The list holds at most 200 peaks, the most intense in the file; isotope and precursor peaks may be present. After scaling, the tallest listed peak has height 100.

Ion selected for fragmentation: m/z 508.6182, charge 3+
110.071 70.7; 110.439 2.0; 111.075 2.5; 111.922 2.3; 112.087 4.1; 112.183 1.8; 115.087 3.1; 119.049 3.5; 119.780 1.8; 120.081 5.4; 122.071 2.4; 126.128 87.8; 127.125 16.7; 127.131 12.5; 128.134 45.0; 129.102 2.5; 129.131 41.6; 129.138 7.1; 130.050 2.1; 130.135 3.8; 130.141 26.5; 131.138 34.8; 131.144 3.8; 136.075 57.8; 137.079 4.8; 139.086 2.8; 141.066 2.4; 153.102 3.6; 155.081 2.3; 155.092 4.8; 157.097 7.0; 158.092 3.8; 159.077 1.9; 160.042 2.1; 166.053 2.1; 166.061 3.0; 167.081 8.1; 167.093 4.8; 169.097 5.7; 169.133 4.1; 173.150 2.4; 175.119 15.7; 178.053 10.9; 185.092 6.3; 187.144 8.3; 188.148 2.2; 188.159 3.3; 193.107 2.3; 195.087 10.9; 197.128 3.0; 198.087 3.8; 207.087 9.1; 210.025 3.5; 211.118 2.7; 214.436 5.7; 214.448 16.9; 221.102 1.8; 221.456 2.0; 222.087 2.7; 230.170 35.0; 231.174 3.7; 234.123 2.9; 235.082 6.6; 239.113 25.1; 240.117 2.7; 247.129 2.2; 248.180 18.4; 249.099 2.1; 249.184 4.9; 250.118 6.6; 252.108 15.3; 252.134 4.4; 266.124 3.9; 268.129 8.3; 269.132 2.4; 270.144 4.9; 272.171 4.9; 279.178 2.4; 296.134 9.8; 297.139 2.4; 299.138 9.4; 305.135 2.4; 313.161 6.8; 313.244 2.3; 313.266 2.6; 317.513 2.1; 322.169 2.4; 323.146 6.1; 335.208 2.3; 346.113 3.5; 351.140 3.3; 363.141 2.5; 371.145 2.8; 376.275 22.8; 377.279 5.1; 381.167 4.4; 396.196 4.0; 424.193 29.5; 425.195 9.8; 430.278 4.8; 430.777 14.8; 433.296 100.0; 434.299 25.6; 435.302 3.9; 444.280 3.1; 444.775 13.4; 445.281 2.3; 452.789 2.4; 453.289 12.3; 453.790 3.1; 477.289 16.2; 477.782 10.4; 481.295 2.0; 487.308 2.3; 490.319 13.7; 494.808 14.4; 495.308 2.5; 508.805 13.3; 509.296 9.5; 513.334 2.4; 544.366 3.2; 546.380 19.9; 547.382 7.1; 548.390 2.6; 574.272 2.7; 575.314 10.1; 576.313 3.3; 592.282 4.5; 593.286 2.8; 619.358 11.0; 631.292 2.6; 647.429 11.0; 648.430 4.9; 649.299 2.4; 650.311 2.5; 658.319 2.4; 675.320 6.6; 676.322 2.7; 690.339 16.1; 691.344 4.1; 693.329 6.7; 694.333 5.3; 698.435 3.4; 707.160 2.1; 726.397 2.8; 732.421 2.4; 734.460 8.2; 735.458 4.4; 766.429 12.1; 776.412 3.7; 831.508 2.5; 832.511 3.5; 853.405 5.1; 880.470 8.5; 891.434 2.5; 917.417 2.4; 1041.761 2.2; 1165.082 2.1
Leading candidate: THGQPATPSTIGK[+229.1629] (99%)
Error: +1.4 ppm
Share of listed intensity explained: 54%
Cleavages seen: 10 of 12
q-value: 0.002
What each peak is: 110.071 (immonium H); 111.075 (immonium H isotope); 126.128 (reporter ion); 127.125 (reporter ion); 127.131 (reporter ion); 128.134 (reporter ion); 129.131 (reporter ion); 129.138 (reporter ion); 130.135 (reporter ion); 130.141 (reporter ion); 131.138 (reporter ion); 131.144 (reporter ion); 211.118 (a2+); 221.102 (b2-H2O+); 230.170 (tag ion); 231.174 (tag ion isotope); 239.113 (b2+); 240.117 (b2+ isotope); 252.134 (PAT-H2O internal); 270.144 (PAT internal); 296.134 (b3+); 297.139 (b3+ isotope); 323.146 (HGQ internal); 376.275 (y1+); 377.279 (y1+ isotope); 396.196 (a4+); 424.193 (b4+); 425.195 (b4+ isotope); 433.296 (y2+); 434.299 (y2+ isotope); 435.302 (y2+ 2nd isotope); 546.380 (y3+); 547.382 (y3+ isotope); 548.390 (y3+ 2nd isotope); 574.272 (b6-H2O+); 592.282 (b6+); 593.286 (b6+ isotope); 647.429 (y4+); 648.430 (y4+ isotope); 675.320 (b7-H2O+); 676.322 (b7-H2O+ isotope); 693.329 (b7+); 694.333 (b7+ isotope); 734.460 (y5+); 735.458 (y5+ isotope); 831.508 (y6+)

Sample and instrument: Proteolytic enzyme: trypsin.